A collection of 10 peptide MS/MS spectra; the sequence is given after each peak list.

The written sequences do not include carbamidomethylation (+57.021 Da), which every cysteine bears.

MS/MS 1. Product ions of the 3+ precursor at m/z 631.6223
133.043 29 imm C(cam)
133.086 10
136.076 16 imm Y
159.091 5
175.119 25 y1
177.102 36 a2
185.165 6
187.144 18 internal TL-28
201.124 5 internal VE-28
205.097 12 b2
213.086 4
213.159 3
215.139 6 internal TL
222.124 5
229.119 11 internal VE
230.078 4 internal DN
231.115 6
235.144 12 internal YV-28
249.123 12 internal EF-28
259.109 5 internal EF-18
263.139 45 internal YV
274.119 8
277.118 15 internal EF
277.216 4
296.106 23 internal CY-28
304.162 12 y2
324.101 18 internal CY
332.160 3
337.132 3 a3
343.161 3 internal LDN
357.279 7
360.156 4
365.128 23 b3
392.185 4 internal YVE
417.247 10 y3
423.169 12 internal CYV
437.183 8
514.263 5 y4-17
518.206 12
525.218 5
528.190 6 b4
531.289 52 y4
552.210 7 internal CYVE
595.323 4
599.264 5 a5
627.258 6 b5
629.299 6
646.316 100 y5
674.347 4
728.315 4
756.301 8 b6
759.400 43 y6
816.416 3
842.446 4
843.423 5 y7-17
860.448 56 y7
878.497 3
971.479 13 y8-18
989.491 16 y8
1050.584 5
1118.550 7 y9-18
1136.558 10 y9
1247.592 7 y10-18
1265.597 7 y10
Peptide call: GFCYVEFETLDNLER isolated at M+1 99%

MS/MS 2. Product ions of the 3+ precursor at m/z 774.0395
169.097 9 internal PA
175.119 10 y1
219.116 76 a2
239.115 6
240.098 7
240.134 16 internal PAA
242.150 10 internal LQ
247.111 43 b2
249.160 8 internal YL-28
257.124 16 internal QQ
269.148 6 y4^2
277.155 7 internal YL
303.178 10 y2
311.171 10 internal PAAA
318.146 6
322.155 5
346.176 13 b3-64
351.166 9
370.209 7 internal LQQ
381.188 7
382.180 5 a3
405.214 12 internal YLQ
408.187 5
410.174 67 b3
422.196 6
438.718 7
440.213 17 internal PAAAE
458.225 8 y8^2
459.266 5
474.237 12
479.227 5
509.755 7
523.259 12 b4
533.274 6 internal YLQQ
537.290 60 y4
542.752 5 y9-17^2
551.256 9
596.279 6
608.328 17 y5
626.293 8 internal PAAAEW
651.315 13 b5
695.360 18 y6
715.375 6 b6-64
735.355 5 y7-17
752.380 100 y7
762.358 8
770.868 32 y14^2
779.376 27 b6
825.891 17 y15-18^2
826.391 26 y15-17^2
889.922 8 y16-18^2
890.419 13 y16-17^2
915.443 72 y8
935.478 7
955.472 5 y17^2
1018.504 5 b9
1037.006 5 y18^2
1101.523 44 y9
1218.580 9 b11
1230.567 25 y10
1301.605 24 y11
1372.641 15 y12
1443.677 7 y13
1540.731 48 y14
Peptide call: M[Oxidation]VYLQQPAAAEWYGSAPHQR isolated at M+1 99%

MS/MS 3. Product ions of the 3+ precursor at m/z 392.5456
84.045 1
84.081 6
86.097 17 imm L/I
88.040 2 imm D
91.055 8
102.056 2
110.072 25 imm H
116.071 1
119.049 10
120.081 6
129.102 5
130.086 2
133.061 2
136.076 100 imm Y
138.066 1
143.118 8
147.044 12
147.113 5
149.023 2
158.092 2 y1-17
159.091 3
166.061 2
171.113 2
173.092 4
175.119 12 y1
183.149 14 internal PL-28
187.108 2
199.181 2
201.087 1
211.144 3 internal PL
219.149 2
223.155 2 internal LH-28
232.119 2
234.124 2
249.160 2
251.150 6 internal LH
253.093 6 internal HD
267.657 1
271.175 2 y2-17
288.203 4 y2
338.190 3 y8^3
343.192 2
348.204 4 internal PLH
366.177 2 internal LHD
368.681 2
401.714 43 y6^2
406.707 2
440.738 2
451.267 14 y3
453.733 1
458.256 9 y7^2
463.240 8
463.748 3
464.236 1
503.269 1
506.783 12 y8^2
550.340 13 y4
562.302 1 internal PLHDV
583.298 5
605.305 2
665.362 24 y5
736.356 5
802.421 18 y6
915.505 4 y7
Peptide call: YPLHDVYIR 99%
Precursor error: +1.3 ppm

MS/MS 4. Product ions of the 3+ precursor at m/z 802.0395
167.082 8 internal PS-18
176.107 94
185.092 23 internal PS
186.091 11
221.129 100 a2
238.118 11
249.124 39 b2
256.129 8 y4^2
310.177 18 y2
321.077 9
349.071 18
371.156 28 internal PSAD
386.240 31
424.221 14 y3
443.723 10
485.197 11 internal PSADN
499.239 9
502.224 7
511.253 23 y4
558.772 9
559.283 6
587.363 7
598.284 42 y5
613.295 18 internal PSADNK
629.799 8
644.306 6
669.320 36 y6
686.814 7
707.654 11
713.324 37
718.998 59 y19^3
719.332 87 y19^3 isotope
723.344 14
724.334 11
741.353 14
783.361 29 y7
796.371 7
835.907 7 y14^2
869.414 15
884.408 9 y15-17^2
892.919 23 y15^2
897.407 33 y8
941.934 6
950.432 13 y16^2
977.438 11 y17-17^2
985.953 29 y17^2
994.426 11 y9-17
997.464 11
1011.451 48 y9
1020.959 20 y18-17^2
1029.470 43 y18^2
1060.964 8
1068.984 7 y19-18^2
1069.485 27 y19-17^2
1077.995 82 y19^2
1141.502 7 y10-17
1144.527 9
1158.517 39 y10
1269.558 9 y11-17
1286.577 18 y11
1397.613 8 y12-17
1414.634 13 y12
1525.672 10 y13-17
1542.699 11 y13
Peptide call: FTPSADNKQQQFNNNASSNYK isolated at M+1 99%

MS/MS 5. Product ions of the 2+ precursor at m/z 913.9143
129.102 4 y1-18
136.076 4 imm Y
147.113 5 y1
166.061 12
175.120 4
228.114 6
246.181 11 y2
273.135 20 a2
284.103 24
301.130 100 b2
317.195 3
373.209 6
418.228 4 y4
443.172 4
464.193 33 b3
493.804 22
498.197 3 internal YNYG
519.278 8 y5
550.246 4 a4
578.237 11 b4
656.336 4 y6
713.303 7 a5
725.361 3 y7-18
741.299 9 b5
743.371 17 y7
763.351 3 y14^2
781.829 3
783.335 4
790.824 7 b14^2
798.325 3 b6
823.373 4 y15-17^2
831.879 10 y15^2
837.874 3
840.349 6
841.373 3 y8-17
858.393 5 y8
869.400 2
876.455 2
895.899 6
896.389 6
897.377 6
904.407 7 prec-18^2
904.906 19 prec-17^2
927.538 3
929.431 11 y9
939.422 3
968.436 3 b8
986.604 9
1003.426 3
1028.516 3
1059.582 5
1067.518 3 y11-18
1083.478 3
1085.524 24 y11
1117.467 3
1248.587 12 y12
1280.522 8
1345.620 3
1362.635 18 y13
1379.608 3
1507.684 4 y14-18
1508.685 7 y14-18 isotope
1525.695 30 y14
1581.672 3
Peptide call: YHYNYGVADSHTGDVK isolated at M+1 99%

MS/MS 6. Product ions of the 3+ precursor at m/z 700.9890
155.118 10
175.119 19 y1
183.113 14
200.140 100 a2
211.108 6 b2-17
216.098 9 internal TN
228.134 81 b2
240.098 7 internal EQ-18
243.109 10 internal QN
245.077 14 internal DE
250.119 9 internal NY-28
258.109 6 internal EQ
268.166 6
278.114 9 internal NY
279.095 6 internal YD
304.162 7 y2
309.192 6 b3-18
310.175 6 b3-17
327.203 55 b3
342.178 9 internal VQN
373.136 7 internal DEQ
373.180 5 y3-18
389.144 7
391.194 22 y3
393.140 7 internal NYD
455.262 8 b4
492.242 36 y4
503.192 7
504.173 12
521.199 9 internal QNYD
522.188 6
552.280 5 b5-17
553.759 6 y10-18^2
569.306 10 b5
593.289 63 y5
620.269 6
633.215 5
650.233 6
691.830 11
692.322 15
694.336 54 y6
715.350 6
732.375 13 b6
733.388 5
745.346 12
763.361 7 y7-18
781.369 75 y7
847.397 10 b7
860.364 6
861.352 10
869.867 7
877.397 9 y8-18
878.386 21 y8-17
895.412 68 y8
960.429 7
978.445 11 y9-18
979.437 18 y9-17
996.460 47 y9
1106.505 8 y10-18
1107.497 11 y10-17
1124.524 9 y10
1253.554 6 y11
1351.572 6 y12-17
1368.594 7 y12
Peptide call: NLVQNYDEQTNSTTTSER isolated at M+1 99%

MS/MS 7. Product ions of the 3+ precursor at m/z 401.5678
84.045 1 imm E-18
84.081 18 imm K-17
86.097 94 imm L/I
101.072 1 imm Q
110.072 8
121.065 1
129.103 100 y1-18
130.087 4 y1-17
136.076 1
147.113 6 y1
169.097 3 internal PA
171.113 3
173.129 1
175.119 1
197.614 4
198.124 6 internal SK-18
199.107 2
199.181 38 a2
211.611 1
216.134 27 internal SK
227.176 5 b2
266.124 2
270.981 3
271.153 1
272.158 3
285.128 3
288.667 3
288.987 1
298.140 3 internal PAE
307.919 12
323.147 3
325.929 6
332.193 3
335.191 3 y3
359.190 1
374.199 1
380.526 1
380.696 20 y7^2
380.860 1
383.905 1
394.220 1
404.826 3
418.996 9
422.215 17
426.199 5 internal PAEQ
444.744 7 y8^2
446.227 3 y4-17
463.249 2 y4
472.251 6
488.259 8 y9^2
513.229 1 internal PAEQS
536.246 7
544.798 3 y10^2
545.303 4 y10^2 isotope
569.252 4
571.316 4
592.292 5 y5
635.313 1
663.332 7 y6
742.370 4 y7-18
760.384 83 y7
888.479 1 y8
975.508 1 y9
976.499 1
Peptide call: LISKPAEQSTK isolated at M+1 99%

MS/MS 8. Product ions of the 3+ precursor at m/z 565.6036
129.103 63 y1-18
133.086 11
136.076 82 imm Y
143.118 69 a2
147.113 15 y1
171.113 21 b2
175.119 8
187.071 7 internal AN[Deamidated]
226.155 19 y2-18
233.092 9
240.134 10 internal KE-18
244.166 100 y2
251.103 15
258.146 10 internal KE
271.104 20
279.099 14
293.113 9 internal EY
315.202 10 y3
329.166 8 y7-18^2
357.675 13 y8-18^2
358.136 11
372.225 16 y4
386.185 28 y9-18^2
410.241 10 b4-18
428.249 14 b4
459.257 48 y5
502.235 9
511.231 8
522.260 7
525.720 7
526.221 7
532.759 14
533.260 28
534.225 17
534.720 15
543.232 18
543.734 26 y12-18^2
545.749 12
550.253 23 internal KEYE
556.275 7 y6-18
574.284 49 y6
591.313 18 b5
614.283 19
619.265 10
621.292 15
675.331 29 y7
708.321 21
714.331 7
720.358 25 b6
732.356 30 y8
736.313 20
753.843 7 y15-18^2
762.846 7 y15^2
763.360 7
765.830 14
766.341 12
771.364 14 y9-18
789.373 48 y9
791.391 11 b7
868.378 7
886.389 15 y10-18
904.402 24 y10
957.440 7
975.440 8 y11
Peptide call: AVKEYEAN[Deamidated]GGTDSGAPK 99%
Precursor error: +5.6 ppm

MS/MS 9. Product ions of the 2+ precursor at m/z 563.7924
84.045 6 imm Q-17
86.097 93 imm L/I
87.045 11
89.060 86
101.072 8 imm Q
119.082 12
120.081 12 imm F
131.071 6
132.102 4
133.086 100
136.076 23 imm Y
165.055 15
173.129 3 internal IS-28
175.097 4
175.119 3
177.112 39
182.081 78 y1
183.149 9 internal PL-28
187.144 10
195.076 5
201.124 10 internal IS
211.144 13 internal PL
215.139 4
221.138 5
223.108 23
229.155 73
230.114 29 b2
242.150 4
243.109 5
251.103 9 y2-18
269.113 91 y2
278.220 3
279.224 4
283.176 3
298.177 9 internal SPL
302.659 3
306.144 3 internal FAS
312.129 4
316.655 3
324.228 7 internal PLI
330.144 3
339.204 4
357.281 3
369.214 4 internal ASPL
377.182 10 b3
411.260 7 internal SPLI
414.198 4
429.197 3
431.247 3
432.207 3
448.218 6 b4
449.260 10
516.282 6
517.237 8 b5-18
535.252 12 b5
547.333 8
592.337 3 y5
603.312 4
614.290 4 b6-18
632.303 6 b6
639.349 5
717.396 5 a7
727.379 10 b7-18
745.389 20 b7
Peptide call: TQFASPLISY 99%
Precursor error: -0.3 ppm

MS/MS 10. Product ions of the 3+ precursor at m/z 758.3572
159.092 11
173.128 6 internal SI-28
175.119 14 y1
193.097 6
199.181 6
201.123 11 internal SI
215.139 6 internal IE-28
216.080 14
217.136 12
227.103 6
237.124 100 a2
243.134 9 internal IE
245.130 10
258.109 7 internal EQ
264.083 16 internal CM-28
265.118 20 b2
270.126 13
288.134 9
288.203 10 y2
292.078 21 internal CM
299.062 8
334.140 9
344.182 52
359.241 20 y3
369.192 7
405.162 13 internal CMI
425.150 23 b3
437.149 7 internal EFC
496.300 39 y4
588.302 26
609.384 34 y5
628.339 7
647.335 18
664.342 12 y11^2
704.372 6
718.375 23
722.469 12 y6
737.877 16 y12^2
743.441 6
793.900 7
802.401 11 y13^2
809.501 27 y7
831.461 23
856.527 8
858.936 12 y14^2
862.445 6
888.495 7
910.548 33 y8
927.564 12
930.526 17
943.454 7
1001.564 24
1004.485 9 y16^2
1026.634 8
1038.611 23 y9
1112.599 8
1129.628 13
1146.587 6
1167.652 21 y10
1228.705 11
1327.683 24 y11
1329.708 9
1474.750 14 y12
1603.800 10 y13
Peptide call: TYCMIEFCEQTSIIHALR isolated at M+1 99%

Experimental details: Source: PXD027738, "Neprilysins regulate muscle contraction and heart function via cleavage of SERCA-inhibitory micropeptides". In terms of species, the sample is from Drosophila melanogaster. Sample details: material: third instar larvae; genotype: mef2-Gal4 > UAS-Nep4A::roGFP (muscle overexpression of GFP-tagged Nep4); treatment: bait: Nep4A::roGFP; extract: anti-GFP pull-down, on-bead tryptic digest. Protease for the digest: trypsin. Data were collected on Q Exactive.